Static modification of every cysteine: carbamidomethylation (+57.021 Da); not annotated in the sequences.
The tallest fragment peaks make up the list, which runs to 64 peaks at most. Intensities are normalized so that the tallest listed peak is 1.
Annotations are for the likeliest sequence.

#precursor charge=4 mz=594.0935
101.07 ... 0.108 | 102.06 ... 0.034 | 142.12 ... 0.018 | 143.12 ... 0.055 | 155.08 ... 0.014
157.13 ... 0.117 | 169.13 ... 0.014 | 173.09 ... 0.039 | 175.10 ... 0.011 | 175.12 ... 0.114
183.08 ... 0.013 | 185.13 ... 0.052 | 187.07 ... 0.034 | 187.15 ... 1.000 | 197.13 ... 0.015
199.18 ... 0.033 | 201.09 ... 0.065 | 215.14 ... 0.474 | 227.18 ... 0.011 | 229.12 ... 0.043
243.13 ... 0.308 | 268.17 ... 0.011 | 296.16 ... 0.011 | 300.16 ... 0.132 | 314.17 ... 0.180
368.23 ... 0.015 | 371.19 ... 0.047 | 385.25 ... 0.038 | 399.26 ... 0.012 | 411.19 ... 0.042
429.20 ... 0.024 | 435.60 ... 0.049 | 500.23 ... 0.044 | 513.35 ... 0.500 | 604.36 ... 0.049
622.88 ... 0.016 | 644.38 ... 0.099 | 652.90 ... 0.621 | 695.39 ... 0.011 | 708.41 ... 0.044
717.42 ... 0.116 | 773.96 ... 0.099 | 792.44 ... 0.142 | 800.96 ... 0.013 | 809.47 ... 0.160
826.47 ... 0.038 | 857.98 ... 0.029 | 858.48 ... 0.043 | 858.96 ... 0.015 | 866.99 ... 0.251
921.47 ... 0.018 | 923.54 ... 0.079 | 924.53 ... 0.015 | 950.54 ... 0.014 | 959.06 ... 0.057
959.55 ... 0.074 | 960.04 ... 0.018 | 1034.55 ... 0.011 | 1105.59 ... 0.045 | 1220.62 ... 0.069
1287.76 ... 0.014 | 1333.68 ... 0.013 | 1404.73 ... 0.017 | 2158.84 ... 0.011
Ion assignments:
| m/z | ion |
|---|---|
| 175.12 | y(1) +R |
| 385.25 | y(3) +PL |
| 513.35 | y(4) +K |
| 826.47 | y(7) +PTD |
| 604.36 | y(10)^2+ +PKR |
| 652.90 | y(11)^2+ +P |
| 435.60 | y(11)^3+ |
| 717.42 | y(12)^2+ +E |
| 773.96 | y(13)^2+ +I |
| 809.47 | y(14)^2+ +A |
| 866.99 | y(15)^2+ +D |
| 923.54 | y(16)^2+ +I |
| 959.06 | y(17)^2+ +A |
| 215.14 | b(2) +TL |
| 368.23 | y(3)-NH3 |
| 1287.76 | y(11)-NH3 |
| 644.38 | y(11)-NH3^2+ |
| 708.41 | y(12)-H2O^2+ |
| 800.96 | y(14)-NH3^2+ |
| 857.98 | y(15)-H2O^2+ |
| 858.48 | y(15)-NH3^2+ |
| 950.54 | y(17)-NH3^2+ |
| 197.13 | b(2)-H2O |
| 187.15 | a(2) |
| 157.13 | AI-CO internal |
| 173.09 | EA-CO internal |
| 183.08 | EA-H2O internal |
| 185.13 | AI internal |
| 187.07 | DA internal |
| 199.18 | LL-CO internal |
| 201.09 | EA internal |
| 227.18 | LL internal |
| 229.12 | ID internal |
| 243.13 | LE internal |
| 296.16 | LEA-H2O internal |
| 300.16 | AID internal |
| 314.17 | LEA internal |
| 371.19 | AIDA internal |
| 429.20 | EAID internal |
| 102.06 | imm E |
| 959.55 | y(17)^2+ isotope |
Candidate: TLLEAIDAIEPPKRPTDKPLR
ID confidence: very strong
Other contenders: none found
Mods: none | Elemental formula: C106H181N29O32 | Precursor mass error: +0.9 ppm | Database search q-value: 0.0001 | Protein's organism: Neurospora crassa | Observed mass: 2372.345 Da | Order not fixed by the main ion series: T1-L2, L3-E4, P12-R14, P15-D17, P19-L20

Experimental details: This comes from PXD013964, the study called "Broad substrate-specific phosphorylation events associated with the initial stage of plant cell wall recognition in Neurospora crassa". Species of origin: Neurospora crassa. Recorded for this sample: strain: FGSC 2489; genotype: wild type; medium: Vogel's salts, pre-grown on 2% sucrose; treatment: D-xylose; dose: 2 mM; time: 2 minute. Cleaved with trypsin. What were the spectra measured on? Q Exactive.